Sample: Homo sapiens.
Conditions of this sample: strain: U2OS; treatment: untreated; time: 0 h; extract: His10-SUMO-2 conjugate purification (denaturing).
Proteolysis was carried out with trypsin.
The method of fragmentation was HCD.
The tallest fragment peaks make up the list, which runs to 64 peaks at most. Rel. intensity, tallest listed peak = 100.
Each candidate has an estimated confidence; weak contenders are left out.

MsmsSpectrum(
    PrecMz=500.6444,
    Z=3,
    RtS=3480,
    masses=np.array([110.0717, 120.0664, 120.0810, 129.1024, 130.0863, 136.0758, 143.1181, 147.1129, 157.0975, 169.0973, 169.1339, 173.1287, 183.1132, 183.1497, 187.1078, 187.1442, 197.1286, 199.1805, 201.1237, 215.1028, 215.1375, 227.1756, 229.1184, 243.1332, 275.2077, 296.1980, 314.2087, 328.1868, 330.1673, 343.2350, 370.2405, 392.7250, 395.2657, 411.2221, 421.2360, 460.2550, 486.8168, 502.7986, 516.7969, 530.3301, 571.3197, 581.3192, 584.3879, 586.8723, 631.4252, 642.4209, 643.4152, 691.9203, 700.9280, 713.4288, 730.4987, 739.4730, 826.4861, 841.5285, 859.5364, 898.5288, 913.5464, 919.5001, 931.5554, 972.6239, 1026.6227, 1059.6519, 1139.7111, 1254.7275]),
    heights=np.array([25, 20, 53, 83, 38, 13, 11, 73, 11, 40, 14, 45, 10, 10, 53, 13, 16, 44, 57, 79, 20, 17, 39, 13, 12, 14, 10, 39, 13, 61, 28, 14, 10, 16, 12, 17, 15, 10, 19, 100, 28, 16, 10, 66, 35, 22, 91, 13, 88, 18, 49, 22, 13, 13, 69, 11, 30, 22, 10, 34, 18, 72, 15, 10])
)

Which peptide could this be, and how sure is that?
VDLLSLEVSRIKK
Chance of being right: 99%

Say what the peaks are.
129.1024 y1-H2O | 130.0863 y1-NH3 | 147.1129 y1 | 173.1287 internal-LS-CO | 183.1132 internal-LS-H2O | 187.1078 a2 | 199.1805 internal-LL-CO | 201.1237 internal-LS | 215.1028 b2 | 215.1375 internal-LE-CO | 227.1756 internal-LL | 229.1184 internal-DL | 243.1332 internal-LE | 275.2077 y2 | 296.1980 internal-LLS-H2O | 314.2087 internal-LLS | 328.1868 b3 | 330.1673 internal-SLE | 486.8168 y8^2 | 530.3301 y9^2 | 586.8723 y10^2 | 631.4252 y5 | 643.4152 y11^2 | 691.9203 y12-H2O^2 | 700.9280 y12^2 | 730.4987 y6 | 841.5285 y7-H2O | 859.5364 y7 | 972.6239 y8 | 1059.6519 y9

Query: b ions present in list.
b2 and b3.